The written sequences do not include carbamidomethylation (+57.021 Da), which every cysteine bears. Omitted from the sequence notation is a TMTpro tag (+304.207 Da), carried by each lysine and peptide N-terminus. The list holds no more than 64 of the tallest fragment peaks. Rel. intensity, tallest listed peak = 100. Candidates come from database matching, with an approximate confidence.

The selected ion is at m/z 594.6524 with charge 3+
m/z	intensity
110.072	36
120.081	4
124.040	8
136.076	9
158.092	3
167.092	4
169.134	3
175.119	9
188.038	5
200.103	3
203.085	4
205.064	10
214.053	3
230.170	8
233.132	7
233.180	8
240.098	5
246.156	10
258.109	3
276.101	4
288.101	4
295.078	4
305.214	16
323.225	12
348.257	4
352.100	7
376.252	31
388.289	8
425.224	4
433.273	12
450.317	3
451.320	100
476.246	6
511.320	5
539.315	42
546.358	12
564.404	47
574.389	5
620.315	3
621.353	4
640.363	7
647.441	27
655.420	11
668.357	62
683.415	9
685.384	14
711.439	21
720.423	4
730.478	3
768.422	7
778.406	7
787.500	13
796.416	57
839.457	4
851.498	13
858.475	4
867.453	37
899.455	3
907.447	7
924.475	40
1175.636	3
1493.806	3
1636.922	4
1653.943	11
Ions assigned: y1 = 451.320, y2 = 564.404, y3 = 711.439, y4 = 858.475, b1 = 376.252, b2 = 539.315, b3 = 668.357, b4 = 796.416, b5 = 867.453, b6 = 924.475, y3-CH4SO = 647.441, y5-CH4SO = 851.498, b4-H2O = 778.406, b6-NH3 = 907.447, a1 = 348.257, a2 = 511.320, a3 = 640.363, a4 = 768.422, a5 = 839.457, QA internal = 200.103, GM[Oxidation] internal = 205.064, EQ-H2O internal = 240.098, EQ internal = 258.109, AGM[Oxidation] internal = 276.101, M[Oxidation]M[Oxidation] internal = 295.078, GM[Oxidation]M[Oxidation] internal = 352.100, imm. Y = 136.076, intact tag = 305.214
Leading candidate: AYEQAGM[Oxidation]M[Oxidation]LK [firm, 99%]
Modifications: oxidation on M7 and oxidation on M8 | Elemental formula: C65[13C]14H130N14[15N]4O23S2 | Calculated mass: 1780.9349 Da | Precursor mass error: +0.3 ppm | Backbone bonds with an ion: 9 of 9 | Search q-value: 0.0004 | Protein match: Gamma-soluble NSF attachment protein (NAPG, A0A9F2R1Z5) | Location: 77-86 | Measured neutral mass: 1780.935 Da | Residues the ladder does not order: none

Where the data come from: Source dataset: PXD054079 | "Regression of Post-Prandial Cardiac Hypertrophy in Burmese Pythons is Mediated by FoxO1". Source species: Python bivittatus. Experimental condition: material: heart ventricle tissue; mixed: pooled feeding timepoints (TMT multiplex). The peptides come from proteins digested with trypsin. Analysis was carried out on Q Exactive HF-X. Fragment m/z values are singly charged equivalents where a charge could be assigned, and as recorded otherwise.